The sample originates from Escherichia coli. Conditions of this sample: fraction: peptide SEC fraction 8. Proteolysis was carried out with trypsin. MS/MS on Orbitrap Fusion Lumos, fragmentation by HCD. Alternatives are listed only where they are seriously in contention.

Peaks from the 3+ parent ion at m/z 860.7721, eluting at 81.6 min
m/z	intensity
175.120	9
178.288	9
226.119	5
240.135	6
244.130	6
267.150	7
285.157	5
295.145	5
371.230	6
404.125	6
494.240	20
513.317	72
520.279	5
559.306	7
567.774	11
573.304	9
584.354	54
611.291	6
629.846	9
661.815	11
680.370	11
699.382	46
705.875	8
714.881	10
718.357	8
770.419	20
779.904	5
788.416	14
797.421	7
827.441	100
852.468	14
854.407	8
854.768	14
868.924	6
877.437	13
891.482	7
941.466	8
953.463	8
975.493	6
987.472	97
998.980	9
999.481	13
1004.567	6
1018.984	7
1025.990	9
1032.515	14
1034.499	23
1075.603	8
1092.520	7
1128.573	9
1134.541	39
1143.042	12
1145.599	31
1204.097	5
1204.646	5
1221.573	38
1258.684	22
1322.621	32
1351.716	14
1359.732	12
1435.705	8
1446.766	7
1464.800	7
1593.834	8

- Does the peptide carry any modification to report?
  Yes. On the peptide: carbamidomethylation on C15.

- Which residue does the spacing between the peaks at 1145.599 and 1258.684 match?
  A gap of 113.085 fits leucine or isoleucine (L/I), residue mass 113.084.

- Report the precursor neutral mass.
  Neutral mass = 3 × (m/z − 1.00728) = 2579.294 Da.

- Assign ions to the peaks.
  175.120 y1, 226.119 b2-H2O, 244.130 b2, 285.157 ING internal, 404.125 C[Carbamidomethyl]GAD internal, 494.240 y9++, 513.317 y4, 520.279 b4, 567.774 y10++, 573.304 b10++, 584.354 y5, 611.291 y11++, 629.846 b11++, 661.815 y12++, 680.370 b12++, 699.382 y6, 714.881 b13-H2O++, 718.357 y13++, 770.419 y7, 788.416 b14-H2O++, 797.421 b14++, 827.441 y8, 854.768 parent-H2O+++, 868.924 b15-NH3++, 877.437 b15++, 941.466 b17++, 975.493 b8, 987.472 y9, 998.980 b18++, 999.481 b18++ M+1, 1025.990 b19-NH3++, 1032.515 b9, 1034.499 b19++, 1128.573 b10-NH3, 1134.541 y10, 1145.599 b10, 1221.573 y11, 1258.684 b11, 1322.621 y12, 1359.732 b12, 1435.705 y13, 1446.766 b13, 1593.834 b14

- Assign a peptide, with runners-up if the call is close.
  DKYLNNINGLLTSFC[Carbamidomethyl]GADAPQLR - secure, 99%